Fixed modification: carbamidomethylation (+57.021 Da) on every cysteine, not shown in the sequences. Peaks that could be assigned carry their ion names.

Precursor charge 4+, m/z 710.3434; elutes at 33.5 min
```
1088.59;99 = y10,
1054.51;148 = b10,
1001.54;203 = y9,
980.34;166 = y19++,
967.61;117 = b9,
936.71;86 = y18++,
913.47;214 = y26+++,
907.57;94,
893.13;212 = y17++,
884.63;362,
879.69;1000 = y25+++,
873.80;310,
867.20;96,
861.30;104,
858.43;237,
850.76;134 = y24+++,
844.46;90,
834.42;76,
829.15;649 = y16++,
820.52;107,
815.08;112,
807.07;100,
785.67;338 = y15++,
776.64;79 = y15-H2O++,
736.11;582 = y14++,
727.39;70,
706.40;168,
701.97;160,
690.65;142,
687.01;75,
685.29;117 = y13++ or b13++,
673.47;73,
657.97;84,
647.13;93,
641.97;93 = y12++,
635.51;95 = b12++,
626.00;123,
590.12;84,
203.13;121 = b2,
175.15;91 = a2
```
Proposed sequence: TTSIRSSM(ox)SSQSVTSGHSPAKNDLESK
Estimated confidence: 0.99
Formula: C113H192N36O47S
Monoisotopic mass: 2837.3461 Da
Precursor error: -0.6 ppm
Explained intensity: 62%
Cleavages seen: 12 of 26
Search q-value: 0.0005
Protein's organism: Pogona vitticeps
Precursor neutral mass: 2837.344 Da
Stretches of unproven order: I4-M8, T14-S15, G16-H17, P19-K27

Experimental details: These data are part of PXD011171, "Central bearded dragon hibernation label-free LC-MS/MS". Biological source: Pogona vitticeps. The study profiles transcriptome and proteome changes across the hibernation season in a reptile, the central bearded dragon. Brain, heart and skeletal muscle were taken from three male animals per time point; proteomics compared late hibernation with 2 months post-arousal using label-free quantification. The digesting enzyme was trypsin. Measured on Orbitrap Fusion Lumos. MS2 resolution: low (0.5 m/z tolerance).